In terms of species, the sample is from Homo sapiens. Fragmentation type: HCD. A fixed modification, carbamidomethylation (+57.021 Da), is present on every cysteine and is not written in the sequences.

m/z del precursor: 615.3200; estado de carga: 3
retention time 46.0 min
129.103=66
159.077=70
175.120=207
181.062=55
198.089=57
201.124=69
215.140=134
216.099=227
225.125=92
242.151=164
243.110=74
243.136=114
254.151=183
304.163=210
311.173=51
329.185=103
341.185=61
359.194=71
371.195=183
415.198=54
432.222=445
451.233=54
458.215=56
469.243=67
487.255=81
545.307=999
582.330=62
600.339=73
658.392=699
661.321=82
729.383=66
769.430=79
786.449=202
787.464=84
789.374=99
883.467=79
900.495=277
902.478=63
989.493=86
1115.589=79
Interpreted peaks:
175.12	y1
304.16	y2
432.22	y3
545.31	y4
658.39	y5
786.45	y6
900.50	y7
1115.59	y9
159.08	b2
359.19	b4
487.26	b5
600.34	b6
729.38	b7
415.20	y3-NH3
769.43	y6-NH3
883.47	y7-NH3
254.15	b3-H2O
341.19	b4-H2O
469.24	b5-H2O
582.33	b6-H2O
198.09	internal-SQ-H2O
201.12	internal-SL
215.14	internal-LE-CO
216.10	internal-SQ
225.13	internal-LE-H2O
242.15	internal-QL
243.11	internal-QN
243.14	internal-LE
311.17	internal-LSQ-H2O
329.19	internal-LSQ
371.20	internal-QLE
Peptide call: ASLSQLESQNQLLQER
Confidence: 90%
Modified residues: none
Formula: C76H130N24O29
Calculated mass: 1842.9436 Da
Error: -2.9 ppm
Matched intensity: 89%
Backbone bonds with an ion: 12 of 15
Protein's organism: Homo sapiens
Measured neutral mass: 1842.938 Da
Order not shown by the fragments: A1-S2, L3-S4, S8-Q9